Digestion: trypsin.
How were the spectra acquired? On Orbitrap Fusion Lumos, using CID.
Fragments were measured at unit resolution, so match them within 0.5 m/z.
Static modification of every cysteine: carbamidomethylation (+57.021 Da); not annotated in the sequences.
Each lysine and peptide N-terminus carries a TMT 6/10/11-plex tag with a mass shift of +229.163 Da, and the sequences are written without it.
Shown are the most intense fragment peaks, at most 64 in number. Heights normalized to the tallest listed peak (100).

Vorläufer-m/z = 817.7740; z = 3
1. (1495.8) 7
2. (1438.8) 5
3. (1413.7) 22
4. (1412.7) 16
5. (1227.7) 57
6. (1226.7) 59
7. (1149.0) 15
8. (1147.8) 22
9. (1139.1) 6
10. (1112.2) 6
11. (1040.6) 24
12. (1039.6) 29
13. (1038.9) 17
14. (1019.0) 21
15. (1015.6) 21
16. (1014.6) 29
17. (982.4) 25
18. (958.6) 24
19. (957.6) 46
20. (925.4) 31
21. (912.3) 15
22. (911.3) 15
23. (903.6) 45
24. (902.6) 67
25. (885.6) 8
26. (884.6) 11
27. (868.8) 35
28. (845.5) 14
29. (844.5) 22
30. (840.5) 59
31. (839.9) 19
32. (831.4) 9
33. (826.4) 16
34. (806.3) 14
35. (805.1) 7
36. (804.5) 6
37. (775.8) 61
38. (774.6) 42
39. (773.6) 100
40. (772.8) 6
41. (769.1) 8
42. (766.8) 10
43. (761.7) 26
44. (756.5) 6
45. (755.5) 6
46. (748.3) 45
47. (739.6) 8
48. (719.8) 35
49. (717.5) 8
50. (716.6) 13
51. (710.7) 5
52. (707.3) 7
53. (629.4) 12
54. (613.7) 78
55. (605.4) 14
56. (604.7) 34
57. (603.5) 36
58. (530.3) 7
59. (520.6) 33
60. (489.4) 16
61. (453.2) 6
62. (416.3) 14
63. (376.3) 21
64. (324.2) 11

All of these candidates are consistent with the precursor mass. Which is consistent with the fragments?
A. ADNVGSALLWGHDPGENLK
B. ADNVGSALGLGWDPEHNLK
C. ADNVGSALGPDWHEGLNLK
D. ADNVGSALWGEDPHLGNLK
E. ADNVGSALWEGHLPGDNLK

(C)

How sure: firm
Assignments: y1 = 376.3, y2 = 489.4, y3 = 603.5, y4 = 716.6, y5 = 773.6, y6 = 902.6, y7 = 1039.6, y7^2 = 520.6, y10^2 = 719.8, y11^2 = 748.3, y12^2 = 804.5, y17^2 = 1019.0, b2 = 416.3, b3 = 530.3, b4 = 629.4, b7 = 844.5, b8 = 957.6, b9 = 1014.6, b11 = 1226.7, b12 = 1412.7, b13^2 = 775.8, b15^2 = 868.8, b16^2 = 925.4, b17^2 = 982.4, b18^2 = 1038.9, y6-H2O = 884.6, y10-H2O^2 = 710.7, b7-H2O = 826.4, b11^2 or y8^2 = 613.7, b14^2 or y13^2 = 839.9, y5 iso1 = 774.6, b7 iso1 = 845.5, y6 iso1 = 903.6, b8 iso1 = 958.6, b9 iso1 = 1015.6, y7 iso1 = 1040.6, b11 iso1 = 1227.7